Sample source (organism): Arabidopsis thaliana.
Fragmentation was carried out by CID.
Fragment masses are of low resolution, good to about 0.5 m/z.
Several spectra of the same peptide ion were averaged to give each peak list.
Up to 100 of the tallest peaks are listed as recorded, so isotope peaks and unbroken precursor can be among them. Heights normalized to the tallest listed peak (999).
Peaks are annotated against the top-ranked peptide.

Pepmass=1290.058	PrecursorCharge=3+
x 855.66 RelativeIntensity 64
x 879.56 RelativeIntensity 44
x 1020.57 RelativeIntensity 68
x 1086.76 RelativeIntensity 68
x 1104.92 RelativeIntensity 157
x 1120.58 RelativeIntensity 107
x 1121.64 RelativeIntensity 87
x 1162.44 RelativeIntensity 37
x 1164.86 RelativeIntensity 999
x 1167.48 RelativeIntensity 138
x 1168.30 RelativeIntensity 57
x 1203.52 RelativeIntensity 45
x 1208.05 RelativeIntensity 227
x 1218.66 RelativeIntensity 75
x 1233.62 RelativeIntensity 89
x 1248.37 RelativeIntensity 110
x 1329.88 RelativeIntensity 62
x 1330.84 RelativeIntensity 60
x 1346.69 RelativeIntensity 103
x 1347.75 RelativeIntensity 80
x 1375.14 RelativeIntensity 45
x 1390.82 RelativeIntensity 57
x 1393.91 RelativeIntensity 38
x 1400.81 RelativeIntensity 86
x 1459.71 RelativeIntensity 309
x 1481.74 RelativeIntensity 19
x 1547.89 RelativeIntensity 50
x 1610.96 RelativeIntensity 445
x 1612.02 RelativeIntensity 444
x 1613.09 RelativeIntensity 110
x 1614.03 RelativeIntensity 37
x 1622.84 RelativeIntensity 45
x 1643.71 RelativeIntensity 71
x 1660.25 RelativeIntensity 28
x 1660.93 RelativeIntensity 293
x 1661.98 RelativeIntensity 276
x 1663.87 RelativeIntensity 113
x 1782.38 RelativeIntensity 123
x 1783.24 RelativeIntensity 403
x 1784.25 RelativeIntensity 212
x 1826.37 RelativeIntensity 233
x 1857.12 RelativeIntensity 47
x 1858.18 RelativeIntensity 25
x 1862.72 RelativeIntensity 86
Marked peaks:
* 1329.88 = y6+
* 1400.81 = y7+ +A
* 1610.96 = y9+ +PI
* 855.66 = y10++ +V
* 1104.92 = y15++
* 1375.14 = y20++
* 1233.62 = b8+
* 1346.69 = b9+ +L
* 1459.71 = b10+ +I
* 1660.93 = b12+ +SN
* 1857.12 = b14+ +PV
* 1643.71 = b12-NH3+
* 1120.58 = b18-H2O++
* 1330.84 = y6+ isotope
* 1347.75 = b9+ isotope
* 1612.02 = y9+ isotope
* 1661.98 = b12+ isotope
* 1858.18 = b14+ isotope
Putative peptide: [iTRAQ8plex]-C[Carbamidomethyl]C[Carbamidomethyl]PNAIVNLISNPVNSTVPIAAEVFK[iTRAQ8plex]K[iTRAQ8plex] [99%]
Modifications: an iTRAQ 8-plex tag on the N-terminus, carbamidomethylation on C1, carbamidomethylation on C2, an iTRAQ 8-plex tag on K26 and an iTRAQ 8-plex tag on K27
Elemental formula: C151[13C]21H287N44[15N]3O48S2
Source protein: Malate dehydrogenase 2, peroxisomal (PMDH2, Q9ZP05)
Species: Arabidopsis thaliana